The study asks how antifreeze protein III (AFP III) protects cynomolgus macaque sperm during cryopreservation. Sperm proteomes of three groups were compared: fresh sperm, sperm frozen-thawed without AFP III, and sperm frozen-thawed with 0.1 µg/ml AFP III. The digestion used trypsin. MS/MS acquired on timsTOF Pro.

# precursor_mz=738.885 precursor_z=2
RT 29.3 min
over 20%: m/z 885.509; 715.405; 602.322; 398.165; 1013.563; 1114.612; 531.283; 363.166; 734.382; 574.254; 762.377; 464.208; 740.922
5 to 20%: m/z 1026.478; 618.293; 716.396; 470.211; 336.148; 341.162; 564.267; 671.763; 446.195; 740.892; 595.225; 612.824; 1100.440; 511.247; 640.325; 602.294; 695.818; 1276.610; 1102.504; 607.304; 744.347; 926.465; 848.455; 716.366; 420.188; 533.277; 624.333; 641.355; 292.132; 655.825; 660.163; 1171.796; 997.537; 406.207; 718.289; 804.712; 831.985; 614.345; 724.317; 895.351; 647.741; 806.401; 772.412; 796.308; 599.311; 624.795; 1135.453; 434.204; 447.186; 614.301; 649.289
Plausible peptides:
1. AYQTQGLLAQEVR	0.99
Modifications: none | Molecular formula: C64H105N19O21 | Intensity explained: 44% | Bond coverage: 7 of 12 | Stretches of unproven order: A1-Q3, Q10-R13
Annotated peaks: 363.166 [b3], 446.195 [b4-H2O], 447.186 [b4-NH3], 464.208 [b4], 531.283 [y4], 574.254 [b5-H2O], 602.322 [y5], 649.289 [b6], 715.405 [y6], 734.382 [a7], 762.377 [b7], 885.509 [y8], 1013.563 [y9], 1114.612 [y10]